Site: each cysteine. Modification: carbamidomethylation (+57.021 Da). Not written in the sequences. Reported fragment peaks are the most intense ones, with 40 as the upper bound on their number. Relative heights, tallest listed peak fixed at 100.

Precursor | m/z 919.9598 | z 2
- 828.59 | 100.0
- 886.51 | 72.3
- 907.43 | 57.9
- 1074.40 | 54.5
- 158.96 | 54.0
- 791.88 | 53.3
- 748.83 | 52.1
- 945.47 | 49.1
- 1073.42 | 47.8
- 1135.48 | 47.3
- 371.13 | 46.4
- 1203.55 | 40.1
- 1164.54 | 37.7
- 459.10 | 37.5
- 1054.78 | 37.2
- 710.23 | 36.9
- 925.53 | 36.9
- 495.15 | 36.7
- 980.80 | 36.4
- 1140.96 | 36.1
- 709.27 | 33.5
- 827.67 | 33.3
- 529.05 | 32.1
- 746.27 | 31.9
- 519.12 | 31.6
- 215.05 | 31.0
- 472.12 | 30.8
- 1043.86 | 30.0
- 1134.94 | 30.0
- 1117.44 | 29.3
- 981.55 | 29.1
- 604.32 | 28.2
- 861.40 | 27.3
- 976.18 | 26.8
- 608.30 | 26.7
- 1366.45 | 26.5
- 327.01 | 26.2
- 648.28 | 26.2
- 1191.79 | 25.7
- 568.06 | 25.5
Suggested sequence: ASDNASELAGTLTLAYNK (0.90)
Modifications: none; Formula: C78H127N21O30; Monoisotopic mass: 1837.9058 Da; Precursor mass error: -0.4 ppm; Bond coverage: 6 of 17; From protein: ATP synthase gamma chain (atpG, Q112Z7); Residues: 277-294; Measured neutral mass: 1837.905 Da; Peptide ends: one end was not made by the enzyme
Identified fragments:
158.96,b2
459.10,b5
495.15,y4
529.05,b6-NH3
608.30,y5
709.27,y6
1164.54,y11

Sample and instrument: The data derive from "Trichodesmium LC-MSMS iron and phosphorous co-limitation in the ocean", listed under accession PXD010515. Origin (species): Trichodesmium erythraeum IMS101. Experimental condition: strain: IMS101. The protease used was trypsin. Data acquired on Orbitrap Fusion. Fragment masses are of low resolution, good to about 0.5 m/z.